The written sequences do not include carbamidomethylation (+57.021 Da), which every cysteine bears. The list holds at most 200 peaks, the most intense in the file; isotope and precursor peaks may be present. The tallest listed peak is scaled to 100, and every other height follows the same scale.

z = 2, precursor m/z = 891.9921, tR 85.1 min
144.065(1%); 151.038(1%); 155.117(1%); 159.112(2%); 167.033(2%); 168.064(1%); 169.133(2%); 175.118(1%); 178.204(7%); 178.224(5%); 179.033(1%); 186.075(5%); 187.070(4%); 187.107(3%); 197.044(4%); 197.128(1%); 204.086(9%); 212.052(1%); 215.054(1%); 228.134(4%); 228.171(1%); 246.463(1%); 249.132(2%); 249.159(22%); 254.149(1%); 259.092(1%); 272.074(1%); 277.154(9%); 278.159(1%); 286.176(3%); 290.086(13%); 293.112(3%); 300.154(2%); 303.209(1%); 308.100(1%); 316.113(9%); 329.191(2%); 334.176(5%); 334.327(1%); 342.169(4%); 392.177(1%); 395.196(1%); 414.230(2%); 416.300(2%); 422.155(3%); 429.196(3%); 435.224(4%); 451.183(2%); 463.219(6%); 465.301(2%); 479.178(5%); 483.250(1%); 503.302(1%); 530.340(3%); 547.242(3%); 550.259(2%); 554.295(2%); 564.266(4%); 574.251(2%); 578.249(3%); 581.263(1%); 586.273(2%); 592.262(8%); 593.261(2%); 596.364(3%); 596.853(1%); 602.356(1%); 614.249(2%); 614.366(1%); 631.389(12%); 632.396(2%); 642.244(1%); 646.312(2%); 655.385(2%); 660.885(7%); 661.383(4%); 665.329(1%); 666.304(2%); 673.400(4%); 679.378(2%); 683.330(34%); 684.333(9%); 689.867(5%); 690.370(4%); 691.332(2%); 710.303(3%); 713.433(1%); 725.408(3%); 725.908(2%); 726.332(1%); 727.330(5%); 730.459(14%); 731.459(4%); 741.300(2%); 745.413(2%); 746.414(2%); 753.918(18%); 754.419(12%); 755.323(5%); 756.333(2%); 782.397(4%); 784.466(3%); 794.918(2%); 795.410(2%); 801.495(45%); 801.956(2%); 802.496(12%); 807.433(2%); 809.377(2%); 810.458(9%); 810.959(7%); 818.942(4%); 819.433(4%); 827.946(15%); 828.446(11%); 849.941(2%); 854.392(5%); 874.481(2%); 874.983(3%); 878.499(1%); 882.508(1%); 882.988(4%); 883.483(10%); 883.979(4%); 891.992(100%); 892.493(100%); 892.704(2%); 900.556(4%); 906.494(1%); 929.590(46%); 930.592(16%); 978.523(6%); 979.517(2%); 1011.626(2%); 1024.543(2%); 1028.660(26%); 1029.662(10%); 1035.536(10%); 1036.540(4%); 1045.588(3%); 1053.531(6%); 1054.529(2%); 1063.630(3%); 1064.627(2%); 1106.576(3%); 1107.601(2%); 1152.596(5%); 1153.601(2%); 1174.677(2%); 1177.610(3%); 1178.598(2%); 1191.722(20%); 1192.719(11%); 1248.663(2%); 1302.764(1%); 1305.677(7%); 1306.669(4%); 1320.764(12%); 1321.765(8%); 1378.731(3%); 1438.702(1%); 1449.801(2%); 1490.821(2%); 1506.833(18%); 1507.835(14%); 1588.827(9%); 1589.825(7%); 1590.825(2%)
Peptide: YLGEEYVKAVTNLRK 0.99
Modifications: none
Calculated mass: 1781.9676 Da
Error: +1.2 ppm
Share of listed intensity explained: 68%
Bond coverage: 13 of 14
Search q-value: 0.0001
Protein match: Serotransferrin (TF, A0A5K1UJL3)
Annotation: 187.070 [int GE] | 228.134 [int NL] | 228.171 [int VK] | 249.159 [a2] | 259.092 [int EE] | 277.154 [b2] | 278.159 [b2 M+1] | 293.112 [int EY] | 300.154 [int LGE] | 316.113 [int GEE] | 334.176 [b3] | 416.300 [y3] | 422.155 [int EEY] | 429.196 [int LGEE] | 435.224 [a4] | 463.219 [b4] | 465.301 [y8²⁺] | 479.178 [int GEEY] | 530.340 [y4] | 564.266 [a5] | 574.251 [b5-H2O] | 592.262 [b5] | 593.261 [b5 M+1] | 596.364 [y10²⁺] | 614.366 [y5-NH3] | 631.389 [y5] | 632.396 [y5 M+1] | 660.885 [y11²⁺] | 661.383 [y11²⁺ M+1] | 713.433 [y6-NH3] | 725.408 [y12²⁺] | 725.908 [y12²⁺ M+1] | 727.330 [a6] | 730.459 [y6] | 731.459 [y6 M+1] | 753.918 [y13²⁺] | 754.419 [y13²⁺ M+1] | 755.323 [b6] | 756.333 [b6 M+1] | 784.466 [y7-NH3] | 801.495 [y7] | 802.496 [y7 M+1] | 810.458 [y14²⁺] | 810.959 [y14²⁺ M+1] | 818.942 [b14²⁺] | 854.392 [b7] | 882.988 [precursor-H2O²⁺] | 883.483 [precursor-NH3²⁺] | 883.979 [precursor-NH3²⁺ M+1] | 891.992 [precursor²⁺] | 892.493 [precursor²⁺ M+1] | 929.590 [y8] | 930.592 [y8 M+1] | 1011.626 [y9-NH3] | 1028.660 [y9] | 1029.662 [y9 M+1] | 1053.531 [b9] | 1054.529 [b9 M+1] | 1152.596 [b10] | 1153.601 [b10 M+1] | 1191.722 [y10] | 1192.719 [y10 M+1] | 1302.764 [y11-H2O] | 1320.764 [y11] | 1321.765 [y11 M+1] | 1449.801 [y12] | 1506.833 [y13] | 1507.835 [y13 M+1]

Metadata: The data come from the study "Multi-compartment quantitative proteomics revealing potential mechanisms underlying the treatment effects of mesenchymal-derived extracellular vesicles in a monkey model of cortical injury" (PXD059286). The sample was obtained from Macaca mulatta. Aged female rhesus monkeys received a cortical injury to the hand area of primary motor cortex and were given intravenous vehicle (PBS) or mesenchymal stromal cell-derived extracellular vesicles; brain tissue, CSF and plasma proteomes were profiled over time. These runs are depleted plasma collected 14 days after injury, before the second infusion, from six monkeys. The protease here was trypsin. The instrument was Orbitrap Fusion Lumos, and the fragmentation method was HCD.